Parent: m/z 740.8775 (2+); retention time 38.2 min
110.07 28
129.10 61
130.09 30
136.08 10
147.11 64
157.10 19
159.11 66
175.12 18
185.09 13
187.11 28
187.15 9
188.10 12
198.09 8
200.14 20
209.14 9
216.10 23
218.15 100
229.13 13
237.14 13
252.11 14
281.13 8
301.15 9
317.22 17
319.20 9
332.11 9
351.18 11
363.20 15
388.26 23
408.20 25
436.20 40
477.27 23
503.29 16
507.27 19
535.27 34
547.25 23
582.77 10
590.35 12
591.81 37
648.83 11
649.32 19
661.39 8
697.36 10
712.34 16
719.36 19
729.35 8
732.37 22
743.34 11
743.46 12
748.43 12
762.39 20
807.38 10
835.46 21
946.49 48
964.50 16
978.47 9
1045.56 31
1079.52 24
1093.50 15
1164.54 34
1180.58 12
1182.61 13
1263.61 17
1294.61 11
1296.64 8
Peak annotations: y1 +K at 147.11; y2 +A at 218.15; y3 +V at 317.22; y4 +A at 388.26; y5 +D at 503.29; y7 +TD at 719.36; y9 +NI at 946.49; y10 +V at 1045.56; y11 +H at 1182.61; y11(2+) at 591.81; y12(2+) +N at 648.83; y13(2+) +P at 697.36; b2 +SP at 185.09; b4 +NH at 436.20; b5 +V at 535.27; b7 +NI at 762.39; b9 +TD at 978.47; b10 +D at 1093.50; b10(2+) at 547.25; b11 +A at 1164.54; b11(2+) at 582.77; b12 +V at 1263.61; y1-18 at 129.10; y1-17 at 130.09; y2-18 at 200.14; y7-18(2+) at 351.18; b3-18 at 281.13; a2 at 157.10; a4 at 408.20; a5 at 507.27; parent-17(2+) at 732.37; int. HV-28 at 209.14; int. HV at 237.14; int. NH at 252.11; int. TDD at 332.11; imm H at 110.07
Peptide call: SPNHVNITDDAVAK
Confidence in the match: 99%
Monoisotopic mass: 1479.7318 Da
From protein: J-type chaperone (CAALFM_C200290WA, Q5ACW3)
Protein's organism: Candida albicans
Precursor neutral mass: 1479.740 Da
Order not fixed by the main ion series: N6-I7, T8-D9

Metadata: Taxonomy: Candida albicans. Sample conditions: material: isolated mitochondria; extract: FASP trypsin digest. Digestion was done with trypsin. These are HCD spectra acquired on LTQ Orbitrap Elite.